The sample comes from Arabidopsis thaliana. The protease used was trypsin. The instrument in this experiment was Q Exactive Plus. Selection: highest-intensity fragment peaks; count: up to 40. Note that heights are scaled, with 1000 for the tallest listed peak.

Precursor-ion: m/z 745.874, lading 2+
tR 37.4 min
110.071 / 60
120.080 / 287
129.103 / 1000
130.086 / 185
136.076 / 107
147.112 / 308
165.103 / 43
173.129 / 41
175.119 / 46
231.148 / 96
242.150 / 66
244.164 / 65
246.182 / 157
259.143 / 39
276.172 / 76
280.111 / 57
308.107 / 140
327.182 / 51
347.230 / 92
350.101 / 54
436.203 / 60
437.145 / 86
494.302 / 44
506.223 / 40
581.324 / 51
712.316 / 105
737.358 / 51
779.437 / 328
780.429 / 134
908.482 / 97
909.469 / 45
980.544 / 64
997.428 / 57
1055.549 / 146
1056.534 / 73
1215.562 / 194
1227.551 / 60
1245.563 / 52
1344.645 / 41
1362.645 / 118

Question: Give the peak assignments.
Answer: [(147.11, "y1"), (246.18, "y2"), (347.23, "y3"), (494.30, "y4"), (581.32, "y5"), (779.44, "y7"), (908.48, "y8"), (1055.55, "y9"), (1215.56, "y10"), (1362.65, "y11"), (276.17, "b2"), (436.20, "b3"), (712.32, "b5"), (997.43, "b8"), (1245.56, "b10"), (1344.65, "b11"), (129.10, "y1-18"), (130.09, "y1-17"), (259.14, "b2-17"), (1227.55, "b10-18"), (737.36, "precursor-17(2+)"), (280.11, "internal-FC[Carbamidomethyl]-28"), (308.11, "internal-FC[Carbamidomethyl]"), (120.08, "imm. F")]

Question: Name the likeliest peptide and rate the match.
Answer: KFC[Carbamidomethyl]FEPTSFTVK
Confidence in the match: firm, 99%

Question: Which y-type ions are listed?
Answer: y1, y2, y3, y4, y5, y7, y8, y9, y10 and y11.

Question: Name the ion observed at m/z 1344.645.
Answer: The ion b11 accounts for m/z 1344.645: the first 11 residues (KFCFEPTSFTV), charge 1+.

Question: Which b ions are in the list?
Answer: b2, b3, b5, b8, b10 and b11.

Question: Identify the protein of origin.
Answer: Oxygen-evolving enhancer protein 1-1, chloroplastic (PSBO1, P23321), residues 135 to 146; number of other genes with the same peptide: 5.